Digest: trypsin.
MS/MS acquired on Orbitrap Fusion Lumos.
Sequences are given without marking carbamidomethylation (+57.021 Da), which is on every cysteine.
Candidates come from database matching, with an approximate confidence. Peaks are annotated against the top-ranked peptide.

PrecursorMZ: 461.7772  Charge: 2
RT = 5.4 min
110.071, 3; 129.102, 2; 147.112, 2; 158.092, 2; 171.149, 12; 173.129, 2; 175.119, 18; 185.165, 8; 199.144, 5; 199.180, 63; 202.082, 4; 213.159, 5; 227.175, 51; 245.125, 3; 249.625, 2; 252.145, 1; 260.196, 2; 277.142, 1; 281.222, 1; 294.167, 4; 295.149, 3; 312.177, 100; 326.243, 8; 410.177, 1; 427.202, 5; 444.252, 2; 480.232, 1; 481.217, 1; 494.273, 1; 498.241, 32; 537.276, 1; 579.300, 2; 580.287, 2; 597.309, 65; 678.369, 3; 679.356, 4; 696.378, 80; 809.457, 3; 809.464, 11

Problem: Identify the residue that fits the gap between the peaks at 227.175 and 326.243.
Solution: Here the gap is 99.068, a match for valine (V) with its residue mass of 99.068.

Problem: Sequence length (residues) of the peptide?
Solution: Number of residues: 8.

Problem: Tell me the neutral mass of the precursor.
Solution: The value is 921.540 Da, the product of (m/z − 1.00728) and 2.

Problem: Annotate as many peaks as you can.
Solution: {"175.12": "y1 +R", "312.18": "y2 +H", "427.20": "y3 +D", "498.24": "y4 +A", "249.63": "y4++", "597.31": "y5 +V", "696.38": "y6 +V", "809.46": "y7 +L", "227.18": "b2 +LL", "326.24": "b3 +V", "158.09": "y1-NH3", "294.17": "y2-H2O", "295.15": "y2-NH3", "410.18": "y3-NH3", "480.23": "y4-H2O", "481.22": "y4-NH3", "579.30": "y5-H2O", "580.29": "y5-NH3", "678.37": "y6-H2O", "679.36": "y6-NH3", "199.18": "a2", "171.15": "internal VV-CO", "185.17": "internal LV-CO", "199.14": "internal VV", "213.16": "internal LV", "110.07": "Imm-H"}

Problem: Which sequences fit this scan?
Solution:
1. LLVVADHR: 99%

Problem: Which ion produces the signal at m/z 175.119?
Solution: Ion y1 is the peak at m/z 175.119: the last residue (R), charge 1+.

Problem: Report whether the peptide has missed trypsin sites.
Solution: The peptide contains none.

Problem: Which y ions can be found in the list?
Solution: y1, y2, y3, y4, y5, y6 and y7.